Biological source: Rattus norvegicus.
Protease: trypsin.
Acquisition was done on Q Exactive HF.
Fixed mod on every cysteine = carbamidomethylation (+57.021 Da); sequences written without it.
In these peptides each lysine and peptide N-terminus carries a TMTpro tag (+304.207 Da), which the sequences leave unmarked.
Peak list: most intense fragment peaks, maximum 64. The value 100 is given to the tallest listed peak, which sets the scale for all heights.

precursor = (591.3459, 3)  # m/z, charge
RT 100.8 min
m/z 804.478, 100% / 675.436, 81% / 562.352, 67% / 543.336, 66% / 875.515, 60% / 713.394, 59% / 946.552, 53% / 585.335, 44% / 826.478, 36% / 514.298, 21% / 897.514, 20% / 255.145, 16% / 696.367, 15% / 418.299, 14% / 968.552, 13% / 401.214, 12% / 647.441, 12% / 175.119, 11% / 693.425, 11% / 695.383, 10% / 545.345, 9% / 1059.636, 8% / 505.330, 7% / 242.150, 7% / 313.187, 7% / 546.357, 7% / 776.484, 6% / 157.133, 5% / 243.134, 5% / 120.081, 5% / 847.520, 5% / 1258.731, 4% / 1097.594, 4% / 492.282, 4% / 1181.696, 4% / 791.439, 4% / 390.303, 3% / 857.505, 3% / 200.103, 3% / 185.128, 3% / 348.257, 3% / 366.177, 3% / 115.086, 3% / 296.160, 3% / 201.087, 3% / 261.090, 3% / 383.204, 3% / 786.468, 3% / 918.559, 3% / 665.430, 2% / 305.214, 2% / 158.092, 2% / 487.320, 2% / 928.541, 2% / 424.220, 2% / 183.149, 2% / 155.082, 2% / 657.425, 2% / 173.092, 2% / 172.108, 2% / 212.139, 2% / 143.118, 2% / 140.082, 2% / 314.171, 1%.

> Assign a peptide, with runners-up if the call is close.
LSGLEAALQALEPR
Confidence in the match: near certain

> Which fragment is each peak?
{"175.12": "y1", "401.21": "y3", "514.30": "y4", "585.34": "y5", "713.39": "y6", "826.48": "y7", "897.51": "y8", "968.55": "y9", "1097.59": "y10", "418.30": "b1", "505.33": "b2", "562.35": "b3", "675.44": "b4", "804.48": "b5", "875.52": "b6", "946.55": "b7", "1059.64": "b8", "1258.73": "b10", "158.09": "y1-NH3", "255.15": "y2-NH3", "383.20": "y3-H2O", "695.38": "y6-H2O", "696.37": "y6-NH3", "487.32": "b2-H2O", "657.43": "b4-H2O", "786.47": "b5-H2O", "857.51": "b6-H2O", "928.54": "b7-H2O", "390.30": "a1", "647.44": "a4", "776.48": "a5", "847.52": "a6", "918.56": "a7", "157.13": "AL-CO internal", "172.11": "QA-CO internal", "173.09": "EA-CO internal", "185.13": "AL internal", "200.10": "QA internal", "201.09": "EA internal", "242.15": "LQ internal", "243.13": "LE internal", "296.16": "LEA-H2O internal", "313.19": "ALQ internal", "314.17": "LEA internal", "305.21": "tag ion"}

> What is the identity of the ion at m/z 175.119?
m/z 175.119 = y1; the last residue (R), charge 1+.

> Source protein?
Spectrin, beta, non-erythrocytic 4 (Sptbn4, A0A0G2K677), residues 1068 to 1081 (not unique: other genes encoding it, 1).